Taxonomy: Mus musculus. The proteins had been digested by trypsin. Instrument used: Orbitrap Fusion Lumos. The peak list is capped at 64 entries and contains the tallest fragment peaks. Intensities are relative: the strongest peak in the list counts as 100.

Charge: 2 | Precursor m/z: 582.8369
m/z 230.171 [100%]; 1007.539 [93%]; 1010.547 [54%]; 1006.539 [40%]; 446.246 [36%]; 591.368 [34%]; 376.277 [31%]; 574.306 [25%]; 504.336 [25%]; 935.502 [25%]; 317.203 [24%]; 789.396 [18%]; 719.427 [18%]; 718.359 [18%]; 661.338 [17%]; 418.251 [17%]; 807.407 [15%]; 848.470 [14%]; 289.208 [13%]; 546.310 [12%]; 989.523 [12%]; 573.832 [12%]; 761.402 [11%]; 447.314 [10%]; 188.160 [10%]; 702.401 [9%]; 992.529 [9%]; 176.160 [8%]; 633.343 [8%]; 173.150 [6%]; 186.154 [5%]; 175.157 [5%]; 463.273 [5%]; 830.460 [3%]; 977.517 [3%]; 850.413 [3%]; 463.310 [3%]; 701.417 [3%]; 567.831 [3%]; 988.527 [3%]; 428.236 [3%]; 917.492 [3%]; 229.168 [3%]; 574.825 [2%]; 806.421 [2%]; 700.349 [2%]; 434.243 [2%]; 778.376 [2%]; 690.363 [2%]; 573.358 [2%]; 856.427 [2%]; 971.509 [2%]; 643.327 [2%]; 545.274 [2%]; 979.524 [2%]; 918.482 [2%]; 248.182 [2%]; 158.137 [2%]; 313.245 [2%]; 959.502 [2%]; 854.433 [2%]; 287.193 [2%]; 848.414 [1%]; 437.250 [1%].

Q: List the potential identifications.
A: [+229.1629]-SEQSGAK[+229.1629]
Certainty: 99%

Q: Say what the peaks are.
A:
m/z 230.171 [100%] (intact tag); 1007.539 [93%] (?); 1010.547 [54%] (?); 1006.539 [40%] (?); 446.246 [36%] (b2); 591.368 [34%] (y4); 376.277 [31%] (y1); 574.306 [25%] (b3); 504.336 [25%] (y3); 935.502 [25%] (?); 317.203 [24%] (b1); 789.396 [18%] (b6); 719.427 [18%] (y5); 718.359 [18%] (b5); 661.338 [17%] (b4); 418.251 [17%] (a2); 807.407 [15%] (?); 848.470 [14%] (y6); 289.208 [13%] (a1); 546.310 [12%] (a3); 989.523 [12%] (?); 573.832 [12%] (p-H2O++); 761.402 [11%] (a6); 447.314 [10%] (y2); 188.160 [10%] (?); 702.401 [9%] (y5-NH3); 992.529 [9%] (?); 176.160 [8%] (?); 633.343 [8%] (a4); 173.150 [6%] (?); 186.154 [5%] (?); 175.157 [5%] (?); 463.273 [5%] (?); 830.460 [3%] (y6-H2O); 977.517 [3%] (?); 850.413 [3%] (?); 463.310 [3%] (?); 701.417 [3%] (y5-H2O); 567.831 [3%] (?); 988.527 [3%] (?); 428.236 [3%] (b2-H2O); 917.492 [3%] (?); 229.168 [3%] (?); 574.825 [2%] (?); 806.421 [2%] (?); 700.349 [2%] (b5-H2O); 434.243 [2%] (?); 778.376 [2%] (?); 690.363 [2%] (a5); 573.358 [2%] (y4-H2O); 856.427 [2%] (?); 971.509 [2%] (?); 643.327 [2%] (b4-H2O); 545.274 [2%] (?); 979.524 [2%] (?); 918.482 [2%] (?); 248.182 [2%] (?); 158.137 [2%] (?); 313.245 [2%] (?); 959.502 [2%] (?); 854.433 [2%] (?); 287.193 [2%] (?); 848.414 [1%] (?); 437.250 [1%] (?).

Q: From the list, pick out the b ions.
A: b1, b2, b3, b4, b5 and b6.

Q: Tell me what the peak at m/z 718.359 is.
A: The ion b5 gives the peak at m/z 718.359; it corresponds to the first 5 residues (SEQSG), charge 1+.

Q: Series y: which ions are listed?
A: y1, y2, y3, y4, y5 and y6.